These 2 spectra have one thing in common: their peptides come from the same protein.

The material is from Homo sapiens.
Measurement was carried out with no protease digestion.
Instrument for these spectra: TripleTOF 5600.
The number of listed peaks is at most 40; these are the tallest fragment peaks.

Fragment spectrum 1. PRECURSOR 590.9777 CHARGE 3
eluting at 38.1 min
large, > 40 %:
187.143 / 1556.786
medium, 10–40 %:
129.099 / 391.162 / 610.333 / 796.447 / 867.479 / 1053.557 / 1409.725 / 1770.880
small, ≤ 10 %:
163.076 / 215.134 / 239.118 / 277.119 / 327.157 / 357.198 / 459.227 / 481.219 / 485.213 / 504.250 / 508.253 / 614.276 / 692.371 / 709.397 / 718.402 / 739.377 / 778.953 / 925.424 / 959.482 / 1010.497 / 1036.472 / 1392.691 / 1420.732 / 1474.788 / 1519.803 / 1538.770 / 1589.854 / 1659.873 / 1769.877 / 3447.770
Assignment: TLFENLWASVYGSRK
Assignment confidence: almost certain
Peak identities:
| m/z | ion |
|---|---|
| 187.143 | a2 |
| 215.134 | b2 |
| 277.119 | FE internal |
| 391.162 | FEN internal |
| 504.250 | LFEN internal |
| 610.333 | y5 |
| 692.371 | y6-NH3 |
| 709.397 | y6 |
| 718.402 | b6 |
| 796.447 | y7 |
| 867.479 | y8 |
| 1053.557 | y9 |
| 1392.691 | y12-NH3 |
| 1409.725 | y12 |
| 1538.770 | y13-H2O |
| 1556.786 | y13 |

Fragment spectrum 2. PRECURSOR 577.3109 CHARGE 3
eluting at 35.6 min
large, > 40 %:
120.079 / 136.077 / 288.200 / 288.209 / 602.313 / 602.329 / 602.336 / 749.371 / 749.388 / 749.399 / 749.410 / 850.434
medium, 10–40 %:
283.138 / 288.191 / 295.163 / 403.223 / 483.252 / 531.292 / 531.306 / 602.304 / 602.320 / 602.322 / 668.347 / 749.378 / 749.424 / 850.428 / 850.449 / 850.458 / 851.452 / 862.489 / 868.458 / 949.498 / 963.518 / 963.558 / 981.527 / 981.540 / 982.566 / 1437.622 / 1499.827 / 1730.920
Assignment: SPGQLQGLSIFAQDLR
Assignment confidence: almost certain
Peak identities:
| m/z | ion |
|---|---|
| 120.079 | F immonium |
| 283.138 | PGQ internal |
| 288.200 | y2 |
| 403.223 | y3 |
| 483.252 | b5 |
| 531.292 | y4 |
| 602.329 | y5 |
| 668.347 | b7 |
| 749.399 | y6 |
| 850.449 | b9-H2O |
| 851.452 | b9-NH3 |
| 862.489 | y7 |
| 868.458 | b9 |
| 949.498 | y8 |
| 963.518 | b10-H2O |
| 981.540 | b10 |

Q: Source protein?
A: Toll-like receptor 9 (TLR9, Q9NR96).

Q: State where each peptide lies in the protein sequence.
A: SPGQLQGLSIFAQDLR (792-807), TLFENLWASVYGSRK (918-932).

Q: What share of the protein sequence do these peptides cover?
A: Coverage: 31 of 1032 residues, 3%.